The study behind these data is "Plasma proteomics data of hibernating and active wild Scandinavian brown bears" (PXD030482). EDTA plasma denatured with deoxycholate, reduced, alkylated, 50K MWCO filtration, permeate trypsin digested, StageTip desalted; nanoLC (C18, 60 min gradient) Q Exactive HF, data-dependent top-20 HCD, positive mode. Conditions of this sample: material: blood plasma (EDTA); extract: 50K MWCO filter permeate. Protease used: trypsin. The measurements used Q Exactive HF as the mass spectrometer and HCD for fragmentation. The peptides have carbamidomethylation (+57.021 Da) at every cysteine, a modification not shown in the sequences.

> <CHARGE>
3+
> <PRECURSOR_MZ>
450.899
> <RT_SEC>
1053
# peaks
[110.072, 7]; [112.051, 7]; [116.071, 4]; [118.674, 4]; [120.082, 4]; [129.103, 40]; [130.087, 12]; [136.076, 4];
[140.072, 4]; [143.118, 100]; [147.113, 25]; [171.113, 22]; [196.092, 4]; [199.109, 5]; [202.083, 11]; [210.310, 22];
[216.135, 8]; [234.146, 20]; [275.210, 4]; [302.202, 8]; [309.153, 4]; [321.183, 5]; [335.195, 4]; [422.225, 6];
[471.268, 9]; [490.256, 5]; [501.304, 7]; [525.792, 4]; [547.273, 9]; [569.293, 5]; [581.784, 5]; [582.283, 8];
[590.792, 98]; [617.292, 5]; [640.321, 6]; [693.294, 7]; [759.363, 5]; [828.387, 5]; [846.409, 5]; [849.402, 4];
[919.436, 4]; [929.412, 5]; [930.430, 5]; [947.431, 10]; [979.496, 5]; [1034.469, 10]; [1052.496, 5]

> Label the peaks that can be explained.
m/z 143.118: a2
m/z 590.792: y10++
m/z 129.103: y1-H2O
m/z 147.113: y1
m/z 171.113: b2
m/z 234.146: y2
m/z 130.087: y1-NH3
m/z 202.083: internal SN
m/z 471.268: internal SNLR
m/z 547.273: y9++
m/z 582.283: y10-NH3++
m/z 216.135: y2-H2O
m/z 693.294: y6-NH3
m/z 640.321: y11++
m/z 422.225: y4
m/z 979.496: y8
m/z 490.256: y8++
m/z 581.784: y10-H2O++
m/z 849.402: y7-NH3
m/z 335.195: y3

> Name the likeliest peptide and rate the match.
AVSNLRQCSTSK (prob. 99%)

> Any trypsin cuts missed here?
1; cleavage was missed after R6.

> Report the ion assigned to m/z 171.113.
m/z 171.113 is labelled b2, which refers to the first 2 residues (AV), charge 1+.